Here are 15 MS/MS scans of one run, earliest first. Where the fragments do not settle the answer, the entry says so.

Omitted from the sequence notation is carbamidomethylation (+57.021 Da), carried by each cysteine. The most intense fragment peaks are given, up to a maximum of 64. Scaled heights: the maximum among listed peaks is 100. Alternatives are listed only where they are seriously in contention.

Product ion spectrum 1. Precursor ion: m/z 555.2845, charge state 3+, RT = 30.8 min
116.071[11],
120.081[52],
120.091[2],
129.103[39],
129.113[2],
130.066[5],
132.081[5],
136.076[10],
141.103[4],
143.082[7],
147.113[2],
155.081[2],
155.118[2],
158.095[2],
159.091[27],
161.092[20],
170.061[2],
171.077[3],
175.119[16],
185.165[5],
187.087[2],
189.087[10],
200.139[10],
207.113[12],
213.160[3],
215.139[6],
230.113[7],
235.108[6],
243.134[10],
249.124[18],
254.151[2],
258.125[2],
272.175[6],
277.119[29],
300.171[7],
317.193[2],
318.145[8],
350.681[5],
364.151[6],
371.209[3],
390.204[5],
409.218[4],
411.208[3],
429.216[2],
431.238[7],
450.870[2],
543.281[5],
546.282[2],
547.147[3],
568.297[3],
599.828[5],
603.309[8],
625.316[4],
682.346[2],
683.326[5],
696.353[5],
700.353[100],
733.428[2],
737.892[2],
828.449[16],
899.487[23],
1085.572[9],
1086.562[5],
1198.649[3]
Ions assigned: 175.119: y(1), 409.218: y(3), 546.282: y(4), 700.353: y(6), 350.681: y(6)^2+, 828.449: y(7), 899.487: y(8), 1085.572: y(9), 543.281: y(9)^2+, 1198.649: y(10), 599.828: y(10)^2+, 737.892: y(12)^2+, 189.087: b(2), 158.095: y(1)-NH3, 682.346: y(6)-H2O, 683.326: y(6)-NH3, 171.077: b(2)-H2O, 318.145: b(3)-H2O, 161.092: a(2), 155.081: int(PG), 200.139: int(AK), 207.113: int(SF-CO), 215.139: int(EL-CO), 235.108: int(SF), 243.134: int(EL), 249.124: int(FE-CO), 258.125: int(WA), 272.175: int(LW-CO), 277.119: int(FE), 300.171: int(LW), 364.151: int(SFE), 371.209: int(LWA), 390.204: int(FEL), 429.216: int(ELW), 120.081: imm(F), 129.113: imm(R), 159.091: imm(W)
Likeliest peptide: TSFELWAKPGHFSR selected as M+1 (99%)

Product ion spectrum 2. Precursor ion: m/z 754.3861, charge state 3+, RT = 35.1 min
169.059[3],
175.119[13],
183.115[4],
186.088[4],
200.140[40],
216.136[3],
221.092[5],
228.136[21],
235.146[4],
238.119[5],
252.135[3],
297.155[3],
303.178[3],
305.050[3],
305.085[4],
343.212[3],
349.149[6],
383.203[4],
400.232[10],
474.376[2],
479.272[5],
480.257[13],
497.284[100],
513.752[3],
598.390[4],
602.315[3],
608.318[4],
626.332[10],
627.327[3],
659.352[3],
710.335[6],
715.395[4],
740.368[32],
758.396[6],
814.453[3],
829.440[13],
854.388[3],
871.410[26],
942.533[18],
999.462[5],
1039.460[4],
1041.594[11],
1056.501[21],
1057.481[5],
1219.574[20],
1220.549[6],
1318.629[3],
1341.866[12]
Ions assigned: 175.119: y(1), 303.178: y(3), 400.232: y(4), 497.284: y(5), 626.332: y(6), 740.368: y(7), 871.410: y(8), 999.462: y(9), 1056.501: y(10), 1219.574: y(11), 1318.629: y(12), 228.136: b(2), 758.396: b(7), 829.440: b(8), 942.533: b(9), 1041.594: b(10), 383.203: y(4)-NH3, 480.257: y(5)-NH3, 608.318: y(6)-H2O, 854.388: y(8)-NH3, 1039.460: y(10)-NH3, 297.155: b(3)-H2O, 200.140: a(2), 186.088: int(GQ), 216.136: int(SK), 221.092: int(YG), 252.135: int(PPG), 349.149: int(YGQ)
Likeliest peptide: NLSESKVALVYGQMNEPPGAR selected as M+1 (99%)

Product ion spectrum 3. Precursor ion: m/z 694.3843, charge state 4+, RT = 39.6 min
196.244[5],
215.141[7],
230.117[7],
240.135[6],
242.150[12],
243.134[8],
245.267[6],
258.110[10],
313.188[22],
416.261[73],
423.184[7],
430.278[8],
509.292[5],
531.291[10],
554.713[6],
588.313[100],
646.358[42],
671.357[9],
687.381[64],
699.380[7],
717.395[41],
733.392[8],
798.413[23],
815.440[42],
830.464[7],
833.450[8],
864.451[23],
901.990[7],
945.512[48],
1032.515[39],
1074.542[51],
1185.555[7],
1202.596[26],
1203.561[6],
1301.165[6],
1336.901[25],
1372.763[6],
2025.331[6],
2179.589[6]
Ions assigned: 416.261: y(4), 531.291: y(5), 588.313: y(6), 687.381: y(7), 815.440: y(8), 243.134: b(2), 1032.515: b(8), 1372.763: b(11), 798.413: y(8)-NH3, 215.141: a(2), 242.150: int(LQ), 258.110: int(EQ)
Likeliest peptide: IEQYNREVKIVNTGTVLQVGDGIAR selected as M+2 (85%)

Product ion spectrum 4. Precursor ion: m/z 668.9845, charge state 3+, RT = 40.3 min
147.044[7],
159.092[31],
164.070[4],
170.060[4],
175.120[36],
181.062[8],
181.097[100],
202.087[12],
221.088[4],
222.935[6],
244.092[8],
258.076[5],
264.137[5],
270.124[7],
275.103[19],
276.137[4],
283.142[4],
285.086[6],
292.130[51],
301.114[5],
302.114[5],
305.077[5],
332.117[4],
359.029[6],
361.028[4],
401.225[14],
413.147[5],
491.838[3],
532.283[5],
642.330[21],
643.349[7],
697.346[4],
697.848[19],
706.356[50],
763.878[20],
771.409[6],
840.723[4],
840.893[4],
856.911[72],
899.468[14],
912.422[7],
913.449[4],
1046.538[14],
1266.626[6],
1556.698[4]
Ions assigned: 175.120: y(1), 532.283: y(8)^2+, 642.330: y(10)^2+, 706.356: y(11)^2+, 763.878: y(12)^2+, 856.911: y(13)^2+, 292.130: b(2), 401.225: y(3)-NH3, 643.349: y(5)-NH3, 771.409: y(6)-NH3, 899.468: y(7)-NH3, 1046.538: y(8)-NH3, 1266.626: y(10)-NH3, 697.346: y(11)-H2O^2+, 697.848: y(11)-NH3^2+, 912.422: y(14)-NH3^2+, 275.103: b(2)-NH3, 264.137: a(2), 244.092: int(DQ), 276.137: int(FQ), 301.114: int(DQG), 302.114: int(WD), 159.092: imm(W)
Likeliest peptide: YQWDQGYFQQEISRR selected as M+1 (90%)

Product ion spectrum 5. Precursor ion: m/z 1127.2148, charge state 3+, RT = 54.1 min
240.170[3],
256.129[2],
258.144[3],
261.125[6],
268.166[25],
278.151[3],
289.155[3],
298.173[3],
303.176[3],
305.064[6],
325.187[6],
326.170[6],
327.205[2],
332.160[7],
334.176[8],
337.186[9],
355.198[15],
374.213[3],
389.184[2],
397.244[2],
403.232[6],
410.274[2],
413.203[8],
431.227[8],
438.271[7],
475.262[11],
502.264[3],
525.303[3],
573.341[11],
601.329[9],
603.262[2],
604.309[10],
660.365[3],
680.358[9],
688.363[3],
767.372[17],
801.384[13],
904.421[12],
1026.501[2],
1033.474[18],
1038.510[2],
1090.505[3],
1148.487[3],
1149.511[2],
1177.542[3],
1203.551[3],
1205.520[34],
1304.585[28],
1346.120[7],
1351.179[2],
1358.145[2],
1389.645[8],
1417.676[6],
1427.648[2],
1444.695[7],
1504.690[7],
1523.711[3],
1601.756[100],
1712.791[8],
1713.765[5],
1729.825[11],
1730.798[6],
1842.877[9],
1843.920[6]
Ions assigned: 303.176: y(2), 374.213: y(3), 475.262: y(4), 604.309: y(5), 767.372: y(6), 904.421: y(7), 1033.474: y(8), 1148.487: y(9), 1205.520: y(10), 603.262: y(10)^2+, 1304.585: y(11), 1417.676: y(12), 1504.690: y(13), 1601.756: y(14), 801.384: y(14)^2+, 1729.825: y(15), 1842.877: y(16), 1346.120: y(24)^2+, 1389.645: y(25)^2+, 334.176: b(3), 431.227: b(4), 502.264: b(5), 601.329: b(6), 688.363: b(7), 1712.791: y(15)-NH3, 403.232: a(4), 573.341: a(6), 258.144: int(AVS), 261.125: int(YP), 268.166: int(PAV), 298.173: int(SPL), 326.170: int(PLD), 332.160: int(YPA), 355.198: int(PAVS), 389.184: int(M[Oxidation]LQ), 397.244: int(VSPL), 413.203: int(SPLD)
Likeliest peptide: GIYPAVSPLDSTSTM[Oxidation]LQPSIVGDEHYETAQR selected as M+1 (98%)

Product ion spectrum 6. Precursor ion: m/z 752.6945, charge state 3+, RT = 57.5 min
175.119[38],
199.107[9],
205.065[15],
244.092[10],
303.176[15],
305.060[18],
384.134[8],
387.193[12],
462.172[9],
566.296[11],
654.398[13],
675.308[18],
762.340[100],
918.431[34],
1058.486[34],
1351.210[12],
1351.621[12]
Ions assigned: 175.119: y(1), 303.176: y(3), 675.308: y(7), 762.340: y(8), 918.431: y(10), 1058.486: y(12)-CH4SO, 205.065: int(GM[Oxidation]), 244.092: int(GGE)
Likeliest peptide: EMAELGLLYLGM[Oxidation]GVSGGEEGAR selected as M+1 (35%) or EM[Oxidation]AELGLLYLGMGVSGGEEGAR selected as M+1 (25%)

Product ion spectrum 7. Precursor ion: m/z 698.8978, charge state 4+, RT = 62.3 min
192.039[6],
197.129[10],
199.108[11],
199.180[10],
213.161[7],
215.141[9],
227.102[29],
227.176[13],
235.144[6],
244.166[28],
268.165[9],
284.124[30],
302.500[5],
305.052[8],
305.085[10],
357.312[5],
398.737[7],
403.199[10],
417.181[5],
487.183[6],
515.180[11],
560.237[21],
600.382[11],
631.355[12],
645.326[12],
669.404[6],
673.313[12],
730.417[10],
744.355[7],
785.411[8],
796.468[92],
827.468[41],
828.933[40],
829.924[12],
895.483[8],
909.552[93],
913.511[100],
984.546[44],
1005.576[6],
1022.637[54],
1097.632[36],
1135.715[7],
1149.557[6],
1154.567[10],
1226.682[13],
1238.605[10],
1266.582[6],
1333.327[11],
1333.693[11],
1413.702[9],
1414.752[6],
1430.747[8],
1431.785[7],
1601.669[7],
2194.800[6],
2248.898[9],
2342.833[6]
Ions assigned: 244.166: y(2), 600.382: y(5), 913.511: y(8), 984.546: y(9), 1097.632: y(10), 1226.682: y(11), 828.933: y(15)^2+, 796.468: b(9), 398.737: b(9)^2+, 909.552: b(10), 1022.637: b(11), 1135.715: b(12), 199.108: int(PT), 199.180: int(LI-CO), 213.161: int(VL), 227.102: int(PE), 227.176: int(LI), 284.124: int(PEG), 560.237: int(PEGFE)
Likeliest peptide: KGGLNVGAVLILPEGFELAPTDRISPK selected as M+1 (90%)

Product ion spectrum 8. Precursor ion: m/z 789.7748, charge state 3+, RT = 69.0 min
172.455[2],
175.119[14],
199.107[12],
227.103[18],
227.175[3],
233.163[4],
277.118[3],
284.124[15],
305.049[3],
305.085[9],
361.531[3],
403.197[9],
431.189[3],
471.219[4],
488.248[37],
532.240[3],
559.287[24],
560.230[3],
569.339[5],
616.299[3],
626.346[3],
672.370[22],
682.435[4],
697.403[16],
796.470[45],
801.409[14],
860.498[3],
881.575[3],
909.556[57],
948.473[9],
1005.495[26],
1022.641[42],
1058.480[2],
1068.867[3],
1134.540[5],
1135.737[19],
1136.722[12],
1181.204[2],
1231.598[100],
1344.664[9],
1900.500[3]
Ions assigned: 175.119: y(1), 488.248: y(4), 559.287: y(5), 672.370: y(6), 801.409: y(7), 948.473: y(8), 1005.495: y(9), 1134.540: y(10), 1231.598: y(11), 616.299: y(11)^2+, 1344.664: y(12), 569.339: b(6), 697.403: b(8), 796.470: b(9), 909.556: b(10), 1022.641: b(11), 1135.737: b(12), 471.219: y(4)-NH3, 199.107: int(PT), 227.103: int(PE), 227.175: int(LI), 277.118: int(FE), 284.124: int(PEG)
Likeliest peptide: KGGLNVGAVLILPEGFELAPTDR selected as M+1 (99%)

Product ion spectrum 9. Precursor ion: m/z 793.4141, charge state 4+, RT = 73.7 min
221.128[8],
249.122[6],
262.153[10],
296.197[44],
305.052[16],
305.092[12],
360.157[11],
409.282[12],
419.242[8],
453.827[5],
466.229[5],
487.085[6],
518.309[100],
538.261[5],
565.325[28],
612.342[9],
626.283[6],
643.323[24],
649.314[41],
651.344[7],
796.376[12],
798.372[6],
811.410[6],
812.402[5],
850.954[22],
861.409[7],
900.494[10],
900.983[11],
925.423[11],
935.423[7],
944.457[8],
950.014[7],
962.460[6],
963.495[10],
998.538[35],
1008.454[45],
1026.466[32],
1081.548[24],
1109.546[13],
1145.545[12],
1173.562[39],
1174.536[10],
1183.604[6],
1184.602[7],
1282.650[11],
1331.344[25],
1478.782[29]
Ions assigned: 419.242: y(3), 518.309: y(4), 565.325: y(10)^2+, 850.954: y(15)^2+, 900.494: y(16)^2+, 950.014: y(17)^2+, 998.538: y(18)^2+, 649.314: b(5), 796.376: b(6), 925.423: b(7), 1026.466: b(8), 1173.562: b(9), 1008.454: b(8)-H2O, 1109.546: b(9)-CH4SO, 1145.545: a(9), 221.128: int(TF-CO), 249.122: int(TF), 296.197: int(PVV), 409.282: int(PVVL)
Likeliest peptide: RM[Oxidation]PTFFETFPVVLVDEDGIVRADVPFR selected as M+2 (90%)

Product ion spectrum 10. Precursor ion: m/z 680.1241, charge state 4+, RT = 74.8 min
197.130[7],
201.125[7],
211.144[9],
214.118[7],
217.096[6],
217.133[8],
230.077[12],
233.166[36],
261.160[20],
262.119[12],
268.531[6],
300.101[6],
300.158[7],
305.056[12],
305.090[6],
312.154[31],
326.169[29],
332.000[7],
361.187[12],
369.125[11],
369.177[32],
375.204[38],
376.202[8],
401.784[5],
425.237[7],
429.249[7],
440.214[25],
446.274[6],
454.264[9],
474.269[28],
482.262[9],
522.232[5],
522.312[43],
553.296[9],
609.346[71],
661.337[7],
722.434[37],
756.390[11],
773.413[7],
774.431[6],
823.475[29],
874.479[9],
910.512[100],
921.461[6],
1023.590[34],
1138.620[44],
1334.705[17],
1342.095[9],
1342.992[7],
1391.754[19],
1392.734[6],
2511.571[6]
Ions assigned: 522.312: y(4), 609.346: y(5), 722.434: y(6), 823.475: y(7), 910.512: y(8), 1023.590: y(9), 1138.620: y(10), 1391.754: y(13), 261.160: b(2), 375.204: b(3), 474.269: b(4), 773.413: b(7), 756.390: b(7)-NH3, 233.166: a(2), 446.274: a(4), 197.130: int(PV), 201.125: int(IS), 211.144: int(PI), 214.118: int(NV), 230.077: int(DN), 262.119: int(FN), 312.154: int(PVD), 326.169: int(PID), 361.187: int(FNV), 369.177: int(GPVD), 425.237: int(PVDI), 440.214: int(PIDN), 553.296: int(PIDNL)
Likeliest peptide: IFNVLGEPIDNLGPVDISTISPIHR selected as M+1 (95%)

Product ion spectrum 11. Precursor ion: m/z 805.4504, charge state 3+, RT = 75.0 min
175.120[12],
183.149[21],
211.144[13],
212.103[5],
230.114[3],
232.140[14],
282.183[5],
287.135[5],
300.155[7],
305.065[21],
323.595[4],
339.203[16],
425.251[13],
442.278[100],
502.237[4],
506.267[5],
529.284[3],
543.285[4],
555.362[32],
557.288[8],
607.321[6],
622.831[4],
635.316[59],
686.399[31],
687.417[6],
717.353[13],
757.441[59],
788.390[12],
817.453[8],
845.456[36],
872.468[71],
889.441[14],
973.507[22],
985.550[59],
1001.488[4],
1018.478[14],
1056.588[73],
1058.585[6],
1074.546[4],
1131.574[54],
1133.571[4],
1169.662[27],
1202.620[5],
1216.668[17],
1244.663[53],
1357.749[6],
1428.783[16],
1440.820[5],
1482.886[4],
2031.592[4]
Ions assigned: 175.120: y(1), 232.140: y(2), 442.278: y(4), 555.362: y(5), 686.399: y(6), 757.441: y(7), 872.468: y(8), 985.550: y(9), 1056.588: y(10), 1169.662: y(11), 1440.820: y(14), 506.267: b(4), 635.316: b(5), 845.456: b(7), 973.507: b(8), 1074.546: b(9), 1131.574: b(10), 1244.663: b(11), 622.831: b(11)^2+, 1357.749: b(12), 1428.783: b(13), 425.251: y(4)-NH3, 557.288: b(10)-H2O^2+, 607.321: a(5), 817.453: a(7), 1216.668: a(11), 183.149: int(PL-CO), 211.144: int(PL), 212.103: int(QT-H2O), 230.114: int(QT), 287.135: int(QTG), 300.155: int(AID), 339.203: int(PLQ)
Likeliest peptide: RSVYEPLQTGLIAIDAMIPIGR selected as M+1 (99%)

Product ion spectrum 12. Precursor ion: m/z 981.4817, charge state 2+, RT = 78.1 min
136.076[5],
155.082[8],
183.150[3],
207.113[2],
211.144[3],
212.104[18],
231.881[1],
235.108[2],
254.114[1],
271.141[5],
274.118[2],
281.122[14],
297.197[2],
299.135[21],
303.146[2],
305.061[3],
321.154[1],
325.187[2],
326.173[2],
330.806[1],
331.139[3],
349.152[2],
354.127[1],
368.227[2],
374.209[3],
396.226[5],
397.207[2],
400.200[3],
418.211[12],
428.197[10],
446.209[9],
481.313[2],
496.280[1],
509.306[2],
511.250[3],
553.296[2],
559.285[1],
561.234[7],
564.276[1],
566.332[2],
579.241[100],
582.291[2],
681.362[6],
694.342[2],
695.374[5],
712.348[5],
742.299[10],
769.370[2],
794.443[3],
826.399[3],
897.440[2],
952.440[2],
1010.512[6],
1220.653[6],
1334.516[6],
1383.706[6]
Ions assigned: 579.241: y(6), 742.299: y(7), 952.440: y(9), 681.362: b(8), 794.443: b(9), 1010.512: b(11), 1220.653: b(13), 1383.706: b(14), 561.234: y(6)-H2O, 155.082: int(GP), 183.150: int(PL-CO), 207.113: int(SF-CO), 211.144: int(PL), 212.104: int(GGP), 235.108: int(SF), 299.135: int(PGGS), 325.187: int(GGPL), 326.173: int(DPL), 349.152: int(GGSF), 374.209: int(PLY), 397.207: int(PLGE), 136.076: imm(Y)
Likeliest peptide: VAGGPLGEITDPLYPGGSFD (90%)

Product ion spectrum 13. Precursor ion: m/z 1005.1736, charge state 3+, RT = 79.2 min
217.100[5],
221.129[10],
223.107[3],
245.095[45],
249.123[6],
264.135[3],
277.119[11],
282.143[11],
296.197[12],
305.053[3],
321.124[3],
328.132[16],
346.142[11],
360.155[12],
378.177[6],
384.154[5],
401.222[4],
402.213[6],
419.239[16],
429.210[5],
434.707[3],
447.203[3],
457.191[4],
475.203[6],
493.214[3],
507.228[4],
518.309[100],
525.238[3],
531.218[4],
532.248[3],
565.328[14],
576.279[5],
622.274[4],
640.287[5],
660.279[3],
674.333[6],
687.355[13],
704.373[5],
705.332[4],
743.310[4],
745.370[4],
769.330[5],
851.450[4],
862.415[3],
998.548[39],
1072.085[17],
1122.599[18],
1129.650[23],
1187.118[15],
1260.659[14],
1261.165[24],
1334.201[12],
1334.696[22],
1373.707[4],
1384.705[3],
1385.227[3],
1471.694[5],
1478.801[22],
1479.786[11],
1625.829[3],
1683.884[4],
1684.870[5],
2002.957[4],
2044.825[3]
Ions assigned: 419.239: y(3), 518.309: y(4), 704.373: y(6), 1129.650: y(10), 565.328: y(10)^2+, 1373.707: y(12), 687.355: y(12)^2+, 998.548: y(18)^2+, 1072.085: y(19)^2+, 1122.599: y(20)^2+, 1187.118: y(21)^2+, 1260.659: y(22)^2+, 1334.201: y(23)^2+, 1384.705: y(24)^2+, 245.095: b(2), 346.142: b(3), 493.214: b(4), 640.287: b(5), 769.330: b(6), 402.213: y(3)-NH3, 1471.694: y(13)-NH3, 1683.884: y(15)-NH3, 282.143: b(3)-CH4SO, 328.132: b(3)-H2O, 429.210: b(4)-CH4SO, 475.203: b(4)-H2O, 576.279: b(5)-CH4SO, 622.274: b(5)-H2O, 217.100: a(2), 221.129: int(TF-CO), 249.123: int(TF), 277.119: int(FE), 296.197: int(PVV), 525.238: int(TFFE), 1261.165: y(22)^2+ isotope, 1334.696: y(23)^2+ isotope
Likeliest peptide: M[Oxidation]PTFFETFPVVLVDEDGIVRADVPFR selected as M+1 (90%)

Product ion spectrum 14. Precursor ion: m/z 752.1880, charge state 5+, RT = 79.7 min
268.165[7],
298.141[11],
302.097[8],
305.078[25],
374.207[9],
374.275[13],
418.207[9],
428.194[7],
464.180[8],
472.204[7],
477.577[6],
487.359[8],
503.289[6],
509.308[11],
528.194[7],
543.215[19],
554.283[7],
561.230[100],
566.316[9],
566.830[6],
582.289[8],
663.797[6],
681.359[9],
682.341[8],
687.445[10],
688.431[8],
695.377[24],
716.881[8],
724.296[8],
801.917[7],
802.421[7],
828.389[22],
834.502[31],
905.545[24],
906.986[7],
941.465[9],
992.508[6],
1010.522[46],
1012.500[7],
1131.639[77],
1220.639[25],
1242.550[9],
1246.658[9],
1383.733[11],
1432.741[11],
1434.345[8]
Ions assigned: 374.275: y(3), 487.359: y(4), 687.445: y(6), 834.502: y(7), 905.545: y(8), 1131.639: y(10), 566.316: y(10)^2+, 1246.658: y(11), 1432.741: y(13), 716.881: y(13)^2+, 801.917: y(15)^2+, 906.986: y(17)^2+, 681.359: b(8), 1010.522: b(11), 1220.639: b(13), 1383.733: b(14), 992.508: b(11)-H2O, 268.165: int(GPL), 298.141: int(PEA), 302.097: int(ADD), 374.207: int(PLY), 561.230: int(PGGSFD), 802.421: y(15)^2+ isotope
Likeliest peptide: VAGGPLGEITDPLYPGGSFDPLGLADDPEAFAELKVK selected as M+1 (90%)

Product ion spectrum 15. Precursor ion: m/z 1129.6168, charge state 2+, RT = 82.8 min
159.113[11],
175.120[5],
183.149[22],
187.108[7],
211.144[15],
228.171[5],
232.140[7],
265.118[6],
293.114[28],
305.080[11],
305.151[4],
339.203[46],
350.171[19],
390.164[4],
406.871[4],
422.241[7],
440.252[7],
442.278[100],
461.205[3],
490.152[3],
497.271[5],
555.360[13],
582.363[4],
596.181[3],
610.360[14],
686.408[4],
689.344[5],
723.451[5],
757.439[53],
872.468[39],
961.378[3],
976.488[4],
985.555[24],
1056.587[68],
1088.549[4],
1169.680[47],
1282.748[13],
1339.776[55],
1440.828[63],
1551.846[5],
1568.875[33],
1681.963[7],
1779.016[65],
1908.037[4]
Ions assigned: 175.120: y(1), 232.140: y(2), 442.278: y(4), 555.360: y(5), 686.408: y(6), 757.439: y(7), 872.468: y(8), 985.555: y(9), 1056.587: y(10), 1169.680: y(11), 1282.748: y(12), 1339.776: y(13), 1440.828: y(14), 1568.875: y(15), 1681.963: y(16), 1779.016: y(17), 1908.037: y(18), 187.108: b(2), 350.171: b(3), 689.344: b(6), 1088.549: b(10), 1551.846: y(15)-NH3, 461.205: b(4)-H2O, 159.113: a(2), 183.149: int(PL-CO), 211.144: int(PL), 265.118: int(YE-CO), 293.114: int(YE), 339.203: int(PLQ), 390.164: int(YEP), 440.252: int(PLQT), 497.271: int(PLQTG), 610.360: int(PLQTGL)
Likeliest peptide: SVYEPLQTGLIAIDAMIPIGR selected as M+1 (99%)

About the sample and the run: Proteins were subjected to digestion with trypsin. MS/MS on Q Exactive HF, fragmentation by HCD.